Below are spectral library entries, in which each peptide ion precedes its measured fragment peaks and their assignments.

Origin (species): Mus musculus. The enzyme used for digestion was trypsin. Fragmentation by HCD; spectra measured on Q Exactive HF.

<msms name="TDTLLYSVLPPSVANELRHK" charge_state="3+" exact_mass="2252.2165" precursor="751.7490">
<mass_to_charge>101.0715 104.0534 110.0716 120.0810 129.1026 130.0865 136.0754 147.1129 169.1340 173.1295 183.1506 185.0931 186.0874 187.1083 187.1440 197.1288 199.1805 201.1243 211.1443 215.1391 216.1615 216.1879 217.0822 251.1015 284.1640 300.1186 301.3065 301.3502 315.1302 318.1300 318.1820 330.1664 332.1599 350.1710 385.2094 389.2551 403.2224 413.2032 431.2118 463.2558 544.2965 560.2983 575.8221 613.3080 615.3431 624.3461 680.8843 719.4053 719.9056 730.4138 773.9418 800.3827 855.4680 856.4426 867.4700 888.4785 912.0099 920.4705 970.0049 1034.0358 1053.5656 1150.6442 1151.6273 1247.6874</mass_to_charge>
<intensity>5 8 9 11 9 8 13 12 13 4 7 4 5 6 14 10 4 5 6 13 43 5 15 10 7 19 8 6 6 23 7 6 14 8 6 4 4 13 11 5 7 10 7 6 8 100 11 6 11 4 11 4 14 5 6 4 4 8 4 4 4 11 8 41</intensity>
<ann>"" "" "Imm-H" "" "y1-H2O" "y1-NH3" "Imm-Y" "y1" "" "" "LP-CO internal" "PS internal" "AN internal" "SV internal" "TL-CO internal" "TL-H2O internal" "" "" "LP internal" "TL internal" "" "" "b2" "YS internal" "" "b3-H2O" "" "" "ANE internal" "b3" "" "DTL internal" "YSV-H2O internal" "YSV internal" "" "" "" "b4-H2O" "b4" "LYSV internal" "b5" "" "y10^2" "" "y11-H2O^2" "y11^2" "y12^2" "" "" "y13^2" "y14^2" "" "y15^2" "" "y7" "" "y16^2" "" "" "" "y9" "y10" "" "y11"</ann>
</msms>
Match probability: 0.99

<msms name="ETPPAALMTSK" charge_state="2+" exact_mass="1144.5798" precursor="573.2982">
<mass_to_charge>101.0714 102.0555 110.0716 120.0812 129.0664 129.1025 130.0863 136.0757 140.0706 143.1178 147.1128 157.1344 158.0807 159.1128 169.0971 169.1333 185.0923 185.1288 187.0712 187.1080 197.1288 203.1023 213.0868 216.0978 217.3297 218.1502 231.0972 234.1454 297.1552 301.3288 310.1401 331.2333 335.1905 351.1769 409.7257 449.2461 458.2519 466.2241 471.2534 472.9343 474.2685 499.3322 529.9670 577.2548 579.3182 589.3198 644.3644 650.3565 659.8690 660.3701 669.4407 700.3639 708.3967 708.8976 718.3635 721.3917 784.4711 818.4442 831.4454 834.3702 915.4969 931.5378 942.4843 1046.5372</mass_to_charge>
<intensity>14 7 21 8 4 16 10 6 8 6 18 4 4 6 5 4 9 4 5 4 6 7 7 18 13 4 4 5 4 4 5 4 5 9 35 5 100 4 6 9 5 6 6 5 5 5 4 9 6 13 8 4 4 15 12 10 6 42 18 6 19 8 4 8</intensity>
<ann>"" "a1" "" "" "" "y1-H2O" "y1-NH3" "" "" "" "y1" "AL-CO internal" "" "" "PA internal" "" "" "AL internal" "" "" "" "a2" "b2-H2O" "" "" "" "b2" "y2" "" "" "b3-H2O" "" "y3" "" "y8^2" "y9-H2O^2" "y9^2" "" "" "" "" "" "" "" "y5" "" "" "y6" "" "" "" "" "" "" "" "y7" "" "y8" "" "" "y9" "" "" ""</ann>
</msms>
Match probability: 0.99